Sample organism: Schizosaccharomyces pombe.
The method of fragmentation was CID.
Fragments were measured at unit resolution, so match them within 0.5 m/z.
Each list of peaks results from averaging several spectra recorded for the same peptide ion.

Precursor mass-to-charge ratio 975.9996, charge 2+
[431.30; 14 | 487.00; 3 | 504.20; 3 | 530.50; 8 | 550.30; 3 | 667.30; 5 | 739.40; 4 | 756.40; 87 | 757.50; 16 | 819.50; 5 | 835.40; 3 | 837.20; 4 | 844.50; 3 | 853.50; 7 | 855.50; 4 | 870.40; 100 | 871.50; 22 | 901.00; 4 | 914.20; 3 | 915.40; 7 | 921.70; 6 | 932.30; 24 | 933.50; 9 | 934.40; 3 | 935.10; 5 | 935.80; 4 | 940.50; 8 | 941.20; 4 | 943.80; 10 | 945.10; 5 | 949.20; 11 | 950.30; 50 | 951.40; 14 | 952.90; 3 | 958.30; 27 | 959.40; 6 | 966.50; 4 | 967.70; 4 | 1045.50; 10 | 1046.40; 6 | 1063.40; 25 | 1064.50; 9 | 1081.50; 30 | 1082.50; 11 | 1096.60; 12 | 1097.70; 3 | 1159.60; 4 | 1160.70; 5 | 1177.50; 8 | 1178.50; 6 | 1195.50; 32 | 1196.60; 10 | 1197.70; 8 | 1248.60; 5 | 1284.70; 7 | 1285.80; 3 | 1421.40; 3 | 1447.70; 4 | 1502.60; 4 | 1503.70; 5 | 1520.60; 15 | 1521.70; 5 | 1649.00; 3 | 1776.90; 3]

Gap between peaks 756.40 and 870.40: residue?
Measured gap 114.00 versus residue mass 114.04: a match to asparagine (N).

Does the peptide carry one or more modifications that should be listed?
No, none.

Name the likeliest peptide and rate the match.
{"VFQEYSTIINPEVQQR": "99%"}

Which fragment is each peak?
431.30 y3, 504.20 b4, 530.50 y4, 667.30 b5, 739.40 y6-NH3, 756.40 y6, 757.50 y6 iso1, 855.50 b7, 870.40 y7, 871.50 y7 iso1, 940.50 a8, 950.30 b8-H2O, 966.50 y8-NH3, 1063.40 b9-H2O, 1081.50 b9, 1082.50 b9 iso1, 1096.60 y9, 1097.70 y9 iso1, 1177.50 b10-H2O, 1195.50 b10, 1196.60 b10 iso1, 1284.70 y11, 1285.80 y11 iso1, 1447.70 y12, 1502.60 b13-H2O, 1503.70 b13-NH3, 1520.60 b13, 1521.70 b13 iso1, 1649.00 b14, 1776.90 b15

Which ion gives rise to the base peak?
The ion at m/z 870.40 is y7, corresponding to the last 7 residues (NPEVQQR), charge 1+.